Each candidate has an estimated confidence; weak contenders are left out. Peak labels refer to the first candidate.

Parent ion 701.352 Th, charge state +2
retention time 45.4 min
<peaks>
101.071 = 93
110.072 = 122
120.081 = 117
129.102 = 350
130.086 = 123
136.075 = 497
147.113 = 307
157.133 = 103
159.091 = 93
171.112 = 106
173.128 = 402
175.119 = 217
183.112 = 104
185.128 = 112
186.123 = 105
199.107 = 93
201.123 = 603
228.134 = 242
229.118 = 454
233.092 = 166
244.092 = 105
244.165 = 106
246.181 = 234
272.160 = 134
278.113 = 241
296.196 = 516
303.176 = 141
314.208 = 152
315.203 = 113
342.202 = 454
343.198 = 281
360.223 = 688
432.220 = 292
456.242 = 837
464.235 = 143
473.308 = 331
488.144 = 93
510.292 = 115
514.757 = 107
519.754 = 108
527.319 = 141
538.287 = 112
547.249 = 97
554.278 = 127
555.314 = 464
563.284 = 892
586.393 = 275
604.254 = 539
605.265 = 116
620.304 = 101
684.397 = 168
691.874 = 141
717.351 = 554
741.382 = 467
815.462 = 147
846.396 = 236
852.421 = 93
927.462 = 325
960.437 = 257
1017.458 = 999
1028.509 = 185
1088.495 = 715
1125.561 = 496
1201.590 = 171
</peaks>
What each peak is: y1 (175.119), y3 (303.176), y4 (432.220), y5 (547.249), y7 (717.351), y8 (846.396), y9 (960.437), y10 (1017.458), y11 (1088.495), y12 (1201.590), b2 (201.123), b3 (314.208), b2-H2O (183.112), b3-H2O (296.196), a2 (173.128), SLA internal (272.160)
Candidates, best first:
#1 LSLAGNELGDEGAR (confidence 99%)
Modified residues: none; Formula: C57H96N18O23; Theoretical neutral mass: 1400.6896 Da; Matched intensity: 32%; Cleavages seen: 10 of 13; Neutral mass: 1400.689 Da; Specificity: one end was not made by the enzyme; Residues whose order the peaks leave open: L1-S2, L8-G9, G12-A13

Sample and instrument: The sample material stems from Homo sapiens. Experimental condition: material: medulla oblongata; clinical group: normal. Enzyme used for proteolysis: trypsin. Tandem mass spectra were obtained on Q Exactive HF by means of HCD fragmentation.